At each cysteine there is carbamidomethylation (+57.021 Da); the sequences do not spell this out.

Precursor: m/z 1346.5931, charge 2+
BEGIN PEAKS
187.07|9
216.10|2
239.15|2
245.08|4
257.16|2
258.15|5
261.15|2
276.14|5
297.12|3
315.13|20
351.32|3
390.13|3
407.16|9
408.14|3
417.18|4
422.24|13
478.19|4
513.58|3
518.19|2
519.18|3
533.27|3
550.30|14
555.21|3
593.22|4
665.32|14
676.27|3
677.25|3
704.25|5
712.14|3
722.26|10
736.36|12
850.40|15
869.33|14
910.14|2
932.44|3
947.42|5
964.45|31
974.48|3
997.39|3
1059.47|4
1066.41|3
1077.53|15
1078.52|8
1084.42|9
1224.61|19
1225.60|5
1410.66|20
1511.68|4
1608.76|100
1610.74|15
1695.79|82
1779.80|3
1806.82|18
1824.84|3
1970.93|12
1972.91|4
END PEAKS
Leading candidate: GEQYDEFQSPTGEFLNNADQFQK
Assignment confidence: high
Lower-ranked matches: none
Modifications: none
Formula: C118H166N30O43
Calculated monoisotopic mass: 2691.1725 Da
Bonds covered: 17 of 22
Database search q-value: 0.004
From protein: Vitellogenin (NEMVEDRAFT_v1g205229, A7S177)
Position in protein: 1460-1482
Order taken from the database: G1-E2, P10-T11, G12-E13, F21-K23
What each peak is: 187.07 [b2] | 216.10 [int QS] | 245.08 [int DE] | 257.16 [y2-H2O] | 258.15 [y2-NH3] | 276.14 [int FQ] | 297.12 [b3-H2O] | 315.13 [b3] | 390.13 [int YDE-H2O] | 407.16 [int QYD] | 408.14 [int YDE] | 422.24 [y3] | 478.19 [b4] | 533.27 [y4-NH3] | 550.30 [y4] | 593.22 [b5] | 665.32 [y5] | 704.25 [b6-H2O] | 722.26 [b6] | 736.36 [y6] | 850.40 [y7] | 869.33 [b7] | 947.42 [y8-NH3] | 964.45 [y8] | 997.39 [b8] | 1066.41 [b9-H2O] | 1077.53 [y9] | 1084.42 [b9] | 1224.61 [y10] | 1410.66 [y12] | 1608.76 [y14] | 1695.79 [y15] | 1806.82 [y16-NH3] | 1970.93 [y17]

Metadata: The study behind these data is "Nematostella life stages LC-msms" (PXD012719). Sampled organism(s): Nematostella vectensis. Cleaved with trypsin. Data were collected on Q Exactive. The software merged each recognised isotope cluster into one peak at charge 1.